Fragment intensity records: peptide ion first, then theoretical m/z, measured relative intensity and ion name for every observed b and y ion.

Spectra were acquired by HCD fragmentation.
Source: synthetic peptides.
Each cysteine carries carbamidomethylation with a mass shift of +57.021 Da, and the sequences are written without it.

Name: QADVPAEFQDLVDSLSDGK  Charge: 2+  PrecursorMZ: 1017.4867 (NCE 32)
```text
x 147.113 rel 3 ann y_1
x 200.103 rel 31 ann b_2
x 204.134 rel 16 ann y_2
x 315.130 rel 87 ann b_3
x 319.161 rel 10 ann y_3
x 406.193 rel 22 ann y_4
x 414.198 rel 28 ann b_4
x 511.251 rel 3 ann b_5
x 519.277 rel 6 ann y_5
x 582.288 rel 1 ann b_6
x 606.309 rel 30 ann y_6
x 721.336 rel 32 ann y_7
x 810.891 rel 48 ann y_15^2+
x 820.405 rel 21 ann y_8
x 858.399 rel 2 ann b_8
x 860.425 rel 4 ann y_16^2+
x 933.489 rel 21 ann y_9
x 1048.516 rel 23 ann y_10
x 1176.574 rel 15 ann y_11
x 1214.569 rel 3 ann b_11
x 1323.643 rel 26 ann y_12
x 1452.685 rel 15 ann y_13
x 1523.722 rel 12 ann y_14
x 1620.775 rel 100 ann y_15
x 1719.844 rel 5 ann y_16
x 1834.870 rel 3 ann y_17
```

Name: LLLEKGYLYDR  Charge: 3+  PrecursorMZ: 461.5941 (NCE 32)
```text
x 175.119 rel 28 ann y_1
x 227.108 rel 1 ann y_3^2+
x 227.175 rel 29 ann b_2
x 283.650 rel 1 ann y_4^2+
x 290.146 rel 8 ann y_2
x 340.259 rel 1 ann b_3
x 453.209 rel 32 ann y_3
x 457.740 rel 55 ann y_7^2+
x 469.302 rel 1 ann b_4
x 522.261 rel 13 ann y_8^2+
x 566.293 rel 27 ann y_4
x 578.803 rel 29 ann y_9^2+
x 635.346 rel 17 ann y_10^2+
x 654.419 rel 1 ann b_6
x 729.357 rel 19 ann y_5
x 786.378 rel 100 ann y_6
x 817.482 rel 2 ann b_7
x 914.473 rel 35 ann y_7
x 1043.516 rel 17 ann y_8
x 1156.600 rel 1 ann y_9
```

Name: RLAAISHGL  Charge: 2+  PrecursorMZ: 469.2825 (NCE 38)
```text
x 132.102 rel 6 ann y_1
x 189.123 rel 6 ann y_2
x 270.192 rel 2 ann b_2
x 306.695 rel 2 ann b_6^2+
x 326.182 rel 13 ann y_3
x 341.230 rel 3 ann b_3
x 375.224 rel 9 ann b_7^2+
x 403.735 rel 8 ann b_8^2+
x 412.267 rel 26 ann b_4
x 413.214 rel 2 ann y_4
x 525.351 rel 28 ann b_5
x 612.383 rel 100 ann b_6
x 749.442 rel 3 ann b_7
```

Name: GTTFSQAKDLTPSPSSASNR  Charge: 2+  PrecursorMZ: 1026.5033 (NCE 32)
```text
x 175.119 rel 7 ann y_1
x 260.124 rel 1 ann b_3
x 376.194 rel 5 ann y_3
x 407.193 rel 2 ann b_4
x 447.231 rel 2 ann y_4
x 494.225 rel 1 ann b_5
x 534.263 rel 4 ann y_5
x 680.347 rel 1 ann y_13^2+
x 693.320 rel 9 ann b_7
x 716.359 rel 2 ann b_14^2+
x 718.348 rel 17 ann y_7
x 805.380 rel 3 ann y_8
x 821.415 rel 2 ann b_8
x 823.411 rel 7 ann y_16^2+
x 896.945 rel 4 ann y_17^2+
x 902.433 rel 100 ann y_9
x 936.442 rel 17 ann b_9
x 947.469 rel 4 ann y_18^2+
x 1003.480 rel 39 ann y_10
x 1049.526 rel 14 ann b_10
x 1116.564 rel 22 ann y_11
x 1150.574 rel 16 ann b_11
x 1231.591 rel 31 ann y_12
x 1359.686 rel 15 ann y_13
x 1430.723 rel 11 ann y_14
x 1431.711 rel 11 ann b_14
x 1645.814 rel 2 ann y_16
```

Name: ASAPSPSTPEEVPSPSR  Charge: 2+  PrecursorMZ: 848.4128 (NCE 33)
```text
x 159.076 rel 2 ann b_2
x 175.119 rel 2 ann y_1
x 230.114 rel 1 ann b_3
x 262.151 rel 1 ann y_2
x 327.166 rel 3 ann b_4
x 359.204 rel 7 ann y_3
x 414.198 rel 3 ann b_5
x 446.236 rel 3 ann y_4
x 499.251 rel 8 ann y_9^2+
x 511.251 rel 1 ann b_6
x 543.289 rel 55 ann y_5
x 549.775 rel 7 ann y_10^2+
x 598.283 rel 1 ann b_7
x 641.817 rel 50 ann y_12^2+
x 685.333 rel 7 ann y_13^2+
x 699.331 rel 2 ann b_8
x 733.860 rel 29 ann y_14^2+
x 769.378 rel 11 ann y_15^2+
x 771.400 rel 8 ann y_7
x 900.442 rel 4 ann y_8
x 925.426 rel 2 ann b_10
x 997.495 rel 100 ann y_9
x 1098.543 rel 15 ann y_10
x 1153.537 rel 1 ann b_12
x 1185.575 rel 11 ann y_11
x 1282.627 rel 50 ann y_12
x 1369.659 rel 15 ann y_13
x 1466.712 rel 12 ann y_14
x 1537.749 rel 1 ann y_15
```

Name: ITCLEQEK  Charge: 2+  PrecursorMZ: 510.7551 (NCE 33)
```text
x 147.113 rel 68 ann y_1
x 215.139 rel 65 ann b_2
x 276.155 rel 12 ann y_2
x 375.170 rel 21 ann b_3
x 403.689 rel 23 ann y_6^2+
x 404.214 rel 17 ann y_3
x 454.213 rel 49 ann y_7^2+
x 533.257 rel 39 ann y_4
x 617.296 rel 9 ann b_5
x 646.341 rel 51 ann y_5
x 806.371 rel 95 ann y_6
x 907.419 rel 100 ann y_7
```

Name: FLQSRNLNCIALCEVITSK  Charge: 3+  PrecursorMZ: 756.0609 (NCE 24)
```text
x 147.113 rel 15 ann y_1
x 234.145 rel 12 ann y_2
x 261.160 rel 18 ann b_2
x 335.193 rel 21 ann y_3
x 389.218 rel 6 ann b_3
x 448.277 rel 17 ann y_4
x 475.255 rel 17 ann y_8^2+
x 487.264 rel 5 ann b_8^2+
x 510.773 rel 9 ann y_9^2+
x 547.345 rel 7 ann y_5
x 567.280 rel 39 ann b_9^2+
x 623.822 rel 15 ann b_10^2+
x 659.340 rel 24 ann b_11^2+
x 676.388 rel 18 ann y_6
x 715.882 rel 11 ann b_12^2+
x 746.394 rel 7 ann b_6
x 836.418 rel 75 ann y_7
x 859.478 rel 13 ann b_7
x 939.482 rel 17 ann y_16^2+
x 949.502 rel 49 ann y_8
x 973.521 rel 12 ann b_8
x 1003.512 rel 43 ann y_17^2+
x 1020.539 rel 100 ann y_9
x 1060.054 rel 7 ann y_18^2+
x 1133.623 rel 9 ann y_10
x 1246.636 rel 13 ann b_10
x 1293.654 rel 6 ann y_11
x 1317.673 rel 11 ann b_11
```

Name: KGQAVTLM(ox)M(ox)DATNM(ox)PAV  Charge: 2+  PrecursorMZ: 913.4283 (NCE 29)
```text
x 186.124 rel 2 ann b_2
x 189.123 rel 5 ann y_2
x 286.176 rel 100 ann y_3
x 314.182 rel 4 ann b_3
x 385.219 rel 5 ann b_4
x 423.231 rel 1 ann b_8^2+
x 433.212 rel 13 ann y_4
x 484.288 rel 31 ann b_5
x 496.749 rel 1 ann b_9^2+
x 547.254 rel 3 ann y_5
x 554.262 rel 6 ann b_10^2+
x 585.336 rel 9 ann b_6
x 589.781 rel 5 ann b_11^2+
x 640.305 rel 4 ann b_12^2+
x 648.302 rel 2 ann y_6
x 697.326 rel 7 ann b_13^2+
x 698.420 rel 15 ann b_7
x 770.844 rel 52 ann b_14^2+
x 845.455 rel 8 ann b_8
x 854.889 rel 2 ann b_16^2+
x 992.490 rel 3 ann b_9
x 1107.517 rel 5 ann b_10
x 1128.437 rel 2 ann y_10
x 1178.554 rel 8 ann b_11
x 1279.602 rel 5 ann b_12
x 1393.645 rel 5 ann b_13
x 1540.680 rel 6 ann b_14
```

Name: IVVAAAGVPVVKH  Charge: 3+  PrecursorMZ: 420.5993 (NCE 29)
```text
x 156.077 rel 34 ann y_1
x 213.160 rel 46 ann b_2
x 284.172 rel 18 ann y_2
x 290.184 rel 59 ann y_5^2+
x 312.228 rel 7 ann b_3
x 339.719 rel 1 ann y_6^2+
x 368.229 rel 3 ann y_7^2+
x 383.240 rel 16 ann y_3
x 403.748 rel 7 ann y_8^2+
x 439.266 rel 14 ann y_9^2+
x 454.302 rel 5 ann b_5
x 474.785 rel 18 ann y_10^2+
x 482.309 rel 8 ann y_4
x 524.319 rel 17 ann y_11^2+
x 525.340 rel 3 ann b_6
x 573.853 rel 3 ann y_12^2+
x 579.361 rel 100 ann y_5
x 582.361 rel 9 ann b_7
x 678.430 rel 5 ann y_6
x 735.451 rel 19 ann y_7
x 806.488 rel 14 ann y_8
x 877.525 rel 14 ann y_9
x 948.562 rel 8 ann y_10
```

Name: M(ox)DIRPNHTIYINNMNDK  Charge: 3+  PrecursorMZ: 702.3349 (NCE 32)
```text
x 147.113 rel 21 ann y_1
x 262.140 rel 19 ann y_2
x 263.070 rel 14 ann b_2
x 376.183 rel 19 ann y_3
x 440.708 rel 43 ann b_7^2+
x 491.232 rel 70 ann b_8^2+
x 532.255 rel 12 ann b_4
x 547.774 rel 17 ann b_9^2+
x 621.266 rel 14 ann y_5
x 629.306 rel 22 ann b_10^2+
x 629.308 rel 22 ann b_5
x 735.309 rel 59 ann y_6
x 743.350 rel 48 ann b_6
x 799.891 rel 20 ann b_13^2+
x 848.393 rel 55 ann y_7
x 880.409 rel 18 ann b_7
x 1011.456 rel 100 ann y_8
x 1124.541 rel 46 ann y_9
```